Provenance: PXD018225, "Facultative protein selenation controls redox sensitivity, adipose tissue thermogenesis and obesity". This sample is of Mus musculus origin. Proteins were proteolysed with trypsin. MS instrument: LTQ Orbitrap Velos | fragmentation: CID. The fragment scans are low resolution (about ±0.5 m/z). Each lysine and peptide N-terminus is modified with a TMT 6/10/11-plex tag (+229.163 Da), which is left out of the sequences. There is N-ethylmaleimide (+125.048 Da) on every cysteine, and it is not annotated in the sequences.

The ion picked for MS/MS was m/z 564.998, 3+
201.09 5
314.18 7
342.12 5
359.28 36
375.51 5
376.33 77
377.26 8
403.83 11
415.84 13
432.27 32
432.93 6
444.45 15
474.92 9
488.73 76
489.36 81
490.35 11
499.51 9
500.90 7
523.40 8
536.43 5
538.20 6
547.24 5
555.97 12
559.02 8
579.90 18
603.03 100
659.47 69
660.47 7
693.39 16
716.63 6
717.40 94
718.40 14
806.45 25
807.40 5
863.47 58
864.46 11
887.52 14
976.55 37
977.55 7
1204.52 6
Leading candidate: TSQFLGICIK
Reliability: confident
Elemental formula: C72[13C]8H131N15[15N]2O20S; Calculated mass: 1691.9686 Da; Share of listed intensity explained: 88%; Backbone bonds with an ion: 6 of 9; Source protein: Large ribosomal subunit protein bL19m (Mrpl19, Q9D338); Protein's organism: Mus musculus; Precursor neutral mass: 1691.972 Da
Peaks accounted for: 376.33 = y1 | 489.36 = y2 | 717.40 = y3 | 415.84 = y4++ | 887.52 = y5 | 444.45 = y5++ | 500.90 = y6++ | 693.39 = b4 | 806.45 = b5 | 403.83 = b5++ | 863.47 = b6 | 432.27 = b6++ | 976.55 = b7 | 488.73 = b7++ | 1204.52 = b8 | 603.03 = b8++ | 659.47 = b9++ | 359.28 = y3++ or y1-NH3 | 559.02 = p-H2O+++ | 377.26 = y1 13C | 490.35 = y2 13C | 718.40 = y3 13C | 807.40 = b5 13C | 864.46 = b6 13C | 977.55 = b7 13C